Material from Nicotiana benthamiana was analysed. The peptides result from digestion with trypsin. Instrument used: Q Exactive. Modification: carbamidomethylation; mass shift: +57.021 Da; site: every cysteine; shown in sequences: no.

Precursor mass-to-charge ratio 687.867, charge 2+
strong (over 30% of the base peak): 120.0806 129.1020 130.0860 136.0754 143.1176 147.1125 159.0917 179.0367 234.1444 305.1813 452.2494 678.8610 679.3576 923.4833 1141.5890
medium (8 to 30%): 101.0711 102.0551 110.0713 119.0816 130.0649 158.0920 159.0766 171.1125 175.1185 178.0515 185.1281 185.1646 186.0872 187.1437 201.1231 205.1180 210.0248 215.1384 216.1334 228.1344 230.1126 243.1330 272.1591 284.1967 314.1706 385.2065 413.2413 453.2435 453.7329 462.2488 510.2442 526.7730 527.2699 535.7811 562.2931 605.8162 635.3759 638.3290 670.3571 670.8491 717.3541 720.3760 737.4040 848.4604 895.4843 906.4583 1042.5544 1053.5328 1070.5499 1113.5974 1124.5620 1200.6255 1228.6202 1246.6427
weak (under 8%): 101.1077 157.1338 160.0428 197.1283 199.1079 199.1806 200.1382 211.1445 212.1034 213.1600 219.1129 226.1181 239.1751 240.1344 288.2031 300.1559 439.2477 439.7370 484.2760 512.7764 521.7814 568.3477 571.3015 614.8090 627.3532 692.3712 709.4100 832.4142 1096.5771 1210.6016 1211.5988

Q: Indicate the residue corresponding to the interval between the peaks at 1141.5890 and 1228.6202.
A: Subtraction gives 87.0312, which matches the residue mass of serine (S) (87.0320).

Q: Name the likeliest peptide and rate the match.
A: QGANRPLWFASK [0.99]

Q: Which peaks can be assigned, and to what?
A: 101.07: a1 | 101.11: Imm-K | 120.08: Imm-F | 129.10: y1-H2O | 130.09: y1-NH3 | 147.11: y1 | 158.09: a2 | 159.08: AS internal | 159.09: Imm-W | 186.09: b2 | 211.14: PL internal | 216.13: y2-H2O | 219.11: FA internal | 234.14: y2 | 305.18: y3 | 452.25: y4 | 453.24: b8-H2O 2+ | 453.73: b8-NH3 2+ | 462.25: b8 2+ | 510.24: b5-NH3 | 526.77: b9-H2O 2+ | 527.27: b5 | 535.78: b9 2+ | 562.29: b10-H2O 2+ | 571.30: b10 2+ | 614.81: b11 2+ | 638.33: y5 | 678.86: precursor-H2O 2+ | 679.36: precursor-NH3 2+ | 709.41: a7 | 720.38: b7-NH3 | 737.40: b7 | 848.46: y7 | 895.48: a8 | 906.46: b8-NH3 | 923.48: b8 | 1042.55: a9 | 1053.53: b9-NH3 | 1070.55: b9 | 1113.60: a10 | 1124.56: b10-NH3 | 1141.59: b10 | 1200.63: a11 | 1210.60: b11-H2O | 1211.60: b11-NH3 | 1228.62: b11

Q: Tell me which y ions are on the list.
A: y1, y2, y3, y4, y5 and y7.

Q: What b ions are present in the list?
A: b2, b5, b7, b8, b9, b10 and b11.

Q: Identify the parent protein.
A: Chlorophyll a-b binding protein, chloroplastic (LOC104232431, A0A1U7WVM3, Nicotiana sylvestris), residues 49 to 60 (not unique: other genes encoding it, 3).

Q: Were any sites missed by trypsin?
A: The peptide contains none.